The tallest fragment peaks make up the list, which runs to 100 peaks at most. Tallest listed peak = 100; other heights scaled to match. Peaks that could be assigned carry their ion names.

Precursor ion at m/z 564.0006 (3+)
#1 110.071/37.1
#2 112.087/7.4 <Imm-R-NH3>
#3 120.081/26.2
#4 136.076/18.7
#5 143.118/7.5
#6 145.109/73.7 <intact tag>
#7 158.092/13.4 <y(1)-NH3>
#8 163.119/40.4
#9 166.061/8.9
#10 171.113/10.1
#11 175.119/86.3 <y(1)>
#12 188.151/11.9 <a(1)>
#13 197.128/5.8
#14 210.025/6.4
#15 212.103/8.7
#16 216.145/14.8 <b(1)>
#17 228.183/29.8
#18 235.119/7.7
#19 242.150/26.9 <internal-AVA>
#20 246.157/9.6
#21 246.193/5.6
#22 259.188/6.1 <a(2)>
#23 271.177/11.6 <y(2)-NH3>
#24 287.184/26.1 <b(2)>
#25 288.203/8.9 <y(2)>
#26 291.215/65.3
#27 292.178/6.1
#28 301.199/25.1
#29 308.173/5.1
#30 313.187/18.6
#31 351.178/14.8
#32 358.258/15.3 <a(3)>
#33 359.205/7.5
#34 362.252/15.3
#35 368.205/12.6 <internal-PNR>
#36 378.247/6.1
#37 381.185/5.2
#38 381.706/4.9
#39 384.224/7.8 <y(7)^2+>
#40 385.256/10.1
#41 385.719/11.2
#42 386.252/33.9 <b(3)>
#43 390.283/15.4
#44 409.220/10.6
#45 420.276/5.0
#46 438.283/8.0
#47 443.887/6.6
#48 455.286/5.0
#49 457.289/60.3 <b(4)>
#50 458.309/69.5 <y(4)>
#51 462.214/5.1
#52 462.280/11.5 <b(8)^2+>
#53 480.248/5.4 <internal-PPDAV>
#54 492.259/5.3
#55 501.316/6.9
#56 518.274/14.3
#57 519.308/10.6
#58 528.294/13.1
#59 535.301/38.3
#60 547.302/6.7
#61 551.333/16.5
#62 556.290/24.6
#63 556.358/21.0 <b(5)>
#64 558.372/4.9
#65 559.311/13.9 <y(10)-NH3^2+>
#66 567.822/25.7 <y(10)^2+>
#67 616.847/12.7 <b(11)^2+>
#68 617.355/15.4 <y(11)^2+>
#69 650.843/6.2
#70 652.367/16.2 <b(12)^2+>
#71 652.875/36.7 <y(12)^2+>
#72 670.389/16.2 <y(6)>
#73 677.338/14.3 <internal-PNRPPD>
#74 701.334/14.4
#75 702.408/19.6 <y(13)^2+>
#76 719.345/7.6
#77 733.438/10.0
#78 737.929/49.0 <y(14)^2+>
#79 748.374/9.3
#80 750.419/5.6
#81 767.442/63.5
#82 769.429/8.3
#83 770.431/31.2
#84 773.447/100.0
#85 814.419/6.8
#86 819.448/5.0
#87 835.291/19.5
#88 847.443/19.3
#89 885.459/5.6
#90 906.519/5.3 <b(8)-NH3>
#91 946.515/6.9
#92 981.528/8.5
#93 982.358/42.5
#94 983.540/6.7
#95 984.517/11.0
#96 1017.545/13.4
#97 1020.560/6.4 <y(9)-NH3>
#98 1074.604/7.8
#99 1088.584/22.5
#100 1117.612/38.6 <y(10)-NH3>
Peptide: [+144.1021]-AAVAVPNRPPDAVLR
Assignment confidence: near certain
Other possibilities: -
Formula: C72[13C]3H128N23[15N]O20
Calculated monoisotopic mass: 1688.9808 Da
Precursor mass error: -0.5 ppm
Explained intensity: 43%
Cleavages seen: 11 of 14
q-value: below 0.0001
Protein match: Peroxisomal multifunctional enzyme type 2 (Hsd17b4, P51660)
Location: 479-493
Organism: Mus musculus
Observed mass: 1688.980 Da

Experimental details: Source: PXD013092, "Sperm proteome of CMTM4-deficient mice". The sample derives from Mus musculus. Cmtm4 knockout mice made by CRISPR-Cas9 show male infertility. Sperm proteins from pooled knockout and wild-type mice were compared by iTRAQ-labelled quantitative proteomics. Experimental condition: material: sperm; itraq mix: Cmtm4 knockout and wild type. Digestion was done with trypsin. Acquisition was done on Q Exactive.